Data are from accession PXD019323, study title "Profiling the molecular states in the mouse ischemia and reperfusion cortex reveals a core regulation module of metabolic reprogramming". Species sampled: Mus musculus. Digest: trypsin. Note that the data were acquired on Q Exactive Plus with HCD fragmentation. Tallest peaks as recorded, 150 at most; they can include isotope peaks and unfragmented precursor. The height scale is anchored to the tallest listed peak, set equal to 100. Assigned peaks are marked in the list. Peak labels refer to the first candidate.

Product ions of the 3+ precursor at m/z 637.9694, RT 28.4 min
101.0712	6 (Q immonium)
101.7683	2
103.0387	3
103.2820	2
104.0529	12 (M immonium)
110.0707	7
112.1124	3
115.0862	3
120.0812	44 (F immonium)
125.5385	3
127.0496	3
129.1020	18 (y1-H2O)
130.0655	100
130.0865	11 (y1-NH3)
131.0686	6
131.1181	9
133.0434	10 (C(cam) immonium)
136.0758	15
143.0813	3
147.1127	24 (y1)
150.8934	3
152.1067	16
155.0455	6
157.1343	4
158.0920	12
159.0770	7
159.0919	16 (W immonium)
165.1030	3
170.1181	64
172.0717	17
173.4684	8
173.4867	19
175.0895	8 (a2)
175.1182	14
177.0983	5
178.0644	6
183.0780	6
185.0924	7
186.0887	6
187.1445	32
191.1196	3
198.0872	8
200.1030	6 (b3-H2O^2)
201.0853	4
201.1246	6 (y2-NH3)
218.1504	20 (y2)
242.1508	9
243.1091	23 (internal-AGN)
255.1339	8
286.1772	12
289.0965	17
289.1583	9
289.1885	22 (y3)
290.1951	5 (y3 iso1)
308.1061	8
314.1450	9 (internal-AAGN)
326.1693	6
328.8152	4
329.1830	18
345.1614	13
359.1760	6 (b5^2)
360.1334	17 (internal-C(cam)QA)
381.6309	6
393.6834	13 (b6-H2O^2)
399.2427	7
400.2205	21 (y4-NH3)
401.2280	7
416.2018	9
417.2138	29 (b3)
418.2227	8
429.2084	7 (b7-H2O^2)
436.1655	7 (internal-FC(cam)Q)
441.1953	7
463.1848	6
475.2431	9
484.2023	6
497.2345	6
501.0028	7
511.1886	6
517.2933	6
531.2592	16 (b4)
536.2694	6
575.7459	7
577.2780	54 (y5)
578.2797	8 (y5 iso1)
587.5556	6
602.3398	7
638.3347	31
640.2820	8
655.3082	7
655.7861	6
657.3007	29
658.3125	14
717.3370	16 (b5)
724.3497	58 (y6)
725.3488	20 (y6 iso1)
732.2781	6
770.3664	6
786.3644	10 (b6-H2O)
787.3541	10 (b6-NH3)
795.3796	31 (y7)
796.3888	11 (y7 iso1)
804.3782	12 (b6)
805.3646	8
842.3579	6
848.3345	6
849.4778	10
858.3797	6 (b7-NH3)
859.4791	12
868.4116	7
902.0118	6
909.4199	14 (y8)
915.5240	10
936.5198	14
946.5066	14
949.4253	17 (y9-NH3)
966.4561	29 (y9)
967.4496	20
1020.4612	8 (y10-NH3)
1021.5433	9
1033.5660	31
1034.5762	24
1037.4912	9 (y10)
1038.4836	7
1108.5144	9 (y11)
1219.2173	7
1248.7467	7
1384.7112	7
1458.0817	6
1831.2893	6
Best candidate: MAK(hib)NWSAAGNAFC(cam)QAAK (prob. 0.90)
Modifications: hydroxyisobutyrylation on K3 and carbamidomethylation on C13
Formula: C82H126N24O25S2
Calculated mass: 1910.8767 Da
Mass error: +5.0 ppm
Explained intensity: 42%
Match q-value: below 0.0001
From protein: Beta-soluble NSF attachment protein (Napb, P28663)
Residues: 54-70
Organism: Mus musculus
Residues the ladder does not order: M1-K3, C13-Q14